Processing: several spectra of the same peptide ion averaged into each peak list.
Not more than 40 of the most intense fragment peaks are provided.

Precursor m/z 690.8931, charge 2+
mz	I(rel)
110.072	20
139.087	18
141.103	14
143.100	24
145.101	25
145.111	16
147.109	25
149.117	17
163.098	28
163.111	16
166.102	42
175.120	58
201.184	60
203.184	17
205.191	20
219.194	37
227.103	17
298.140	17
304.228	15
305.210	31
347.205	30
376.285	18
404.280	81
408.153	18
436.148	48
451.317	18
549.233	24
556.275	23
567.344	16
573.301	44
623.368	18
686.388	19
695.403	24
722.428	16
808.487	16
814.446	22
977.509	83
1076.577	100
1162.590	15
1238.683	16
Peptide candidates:
1. (itraq8)-VYQLPEATR (prob. 0.99)
Molecular formula: C55[13C]7H101N16[15N]O18 | Calculated mass: 1379.7716 Da | Explained intensity: 41% | Bonds covered: 6 of 8 | From protein: DNA gyrase subunit A (gyrA, P0AES4) | Order not shown by the fragments: P5-E6, A7-T8
Identified fragments:
175.120,y1+
347.205,y3+
573.301,y5+
686.388,y6+
814.446,y7+
977.509,y8+
404.280,b1+
567.344,b2+
695.403,b3+
808.487,b4+
556.275,y5-NH3+
376.285,a1+
298.140,int PEA
305.210,tag ion

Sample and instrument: Taxonomy: Escherichia coli. Fragmentation | HCD.